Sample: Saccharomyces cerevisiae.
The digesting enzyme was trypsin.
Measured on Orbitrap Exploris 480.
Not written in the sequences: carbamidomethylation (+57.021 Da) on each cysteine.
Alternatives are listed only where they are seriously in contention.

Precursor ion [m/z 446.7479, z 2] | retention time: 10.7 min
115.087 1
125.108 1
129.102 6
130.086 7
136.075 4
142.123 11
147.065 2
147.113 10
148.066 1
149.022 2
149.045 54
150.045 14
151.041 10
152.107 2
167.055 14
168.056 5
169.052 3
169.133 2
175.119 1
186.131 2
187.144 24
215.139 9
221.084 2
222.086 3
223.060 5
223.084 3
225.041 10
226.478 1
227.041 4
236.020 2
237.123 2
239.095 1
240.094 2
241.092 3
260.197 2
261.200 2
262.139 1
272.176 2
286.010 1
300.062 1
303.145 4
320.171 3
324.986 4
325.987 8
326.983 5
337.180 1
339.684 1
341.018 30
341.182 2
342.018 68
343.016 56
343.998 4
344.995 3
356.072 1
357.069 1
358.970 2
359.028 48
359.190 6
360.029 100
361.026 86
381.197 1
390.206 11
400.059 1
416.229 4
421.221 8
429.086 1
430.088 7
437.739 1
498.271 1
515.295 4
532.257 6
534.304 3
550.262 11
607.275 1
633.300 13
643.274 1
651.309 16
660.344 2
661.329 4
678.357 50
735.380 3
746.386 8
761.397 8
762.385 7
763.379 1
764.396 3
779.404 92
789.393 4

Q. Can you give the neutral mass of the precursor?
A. Taking the proton mass 1.00728 off the m/z and then multiplying by 2 gives 891.481 Da.

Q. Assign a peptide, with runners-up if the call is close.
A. ITYRPDK
Match confidence: 99%

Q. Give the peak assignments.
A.
ion	m/z
y6	779.404
y5	678.357
a2	187.144
y6++	390.206
y1	147.113
b2	215.139
b6	746.386
internal-TYR	421.221
y6-H2O	761.397
y1-NH3	130.086
y6-NH3	762.385
y1-H2O	129.102
y3	359.190
y5-NH3	661.329
immonium Y	136.075
y4	515.295
b4	534.304
y5-H2O	660.344
y3-H2O	341.182
y4-NH3	498.271
y2	262.139
y5++	339.684
y6-H2O++	381.197
parent-H2O++	437.739

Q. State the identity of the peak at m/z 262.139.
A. m/z 262.139 represents y2, namely the last 2 residues (DK), charge 1+.

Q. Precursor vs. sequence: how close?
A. Theoretical m/z 446.7480; mass error -0.2 ppm.

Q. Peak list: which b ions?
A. b2, b4 and b6.

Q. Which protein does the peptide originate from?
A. Protein DIA2 (DIA2, Q08496), residues 348 to 354.